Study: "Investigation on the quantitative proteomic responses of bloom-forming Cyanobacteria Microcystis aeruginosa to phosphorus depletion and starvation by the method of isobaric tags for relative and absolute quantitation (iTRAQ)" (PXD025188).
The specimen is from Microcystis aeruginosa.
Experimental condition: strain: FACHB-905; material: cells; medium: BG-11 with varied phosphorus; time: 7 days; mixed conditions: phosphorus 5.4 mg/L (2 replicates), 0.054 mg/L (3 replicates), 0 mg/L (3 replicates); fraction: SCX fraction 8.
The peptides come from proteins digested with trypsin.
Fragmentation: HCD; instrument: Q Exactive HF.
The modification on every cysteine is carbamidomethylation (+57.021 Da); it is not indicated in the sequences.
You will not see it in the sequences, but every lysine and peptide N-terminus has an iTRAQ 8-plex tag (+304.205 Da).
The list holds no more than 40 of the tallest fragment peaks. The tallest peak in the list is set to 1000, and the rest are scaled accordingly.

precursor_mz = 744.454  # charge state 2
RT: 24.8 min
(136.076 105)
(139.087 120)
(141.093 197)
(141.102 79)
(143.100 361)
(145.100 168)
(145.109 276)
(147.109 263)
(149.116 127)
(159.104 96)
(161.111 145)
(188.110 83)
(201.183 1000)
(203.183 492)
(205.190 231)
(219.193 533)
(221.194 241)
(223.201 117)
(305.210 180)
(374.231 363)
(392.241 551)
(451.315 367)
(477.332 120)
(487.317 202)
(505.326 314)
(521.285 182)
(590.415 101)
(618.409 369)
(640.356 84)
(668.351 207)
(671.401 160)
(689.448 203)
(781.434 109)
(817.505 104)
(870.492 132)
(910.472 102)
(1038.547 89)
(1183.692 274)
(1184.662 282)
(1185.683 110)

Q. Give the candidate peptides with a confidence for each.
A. SLLAQGYK
Match probability: 99%
Other candidates: none found

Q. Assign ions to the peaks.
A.
451.315  y1
671.401  y3
870.492  y5
392.241  b1
505.326  b2
618.409  b3
689.448  b4
817.505  b5
487.317  b2-H2O
477.332  a2
590.415  a3
136.076  immonium Y
305.210  whole tag

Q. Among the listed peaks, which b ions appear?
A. b1, b2, b3, b4 and b5.

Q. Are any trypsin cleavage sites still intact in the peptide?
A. None present.

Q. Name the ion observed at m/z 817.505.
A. That peak, m/z 817.505, is b5: the first 5 residues (SLLAQ), charge 1+.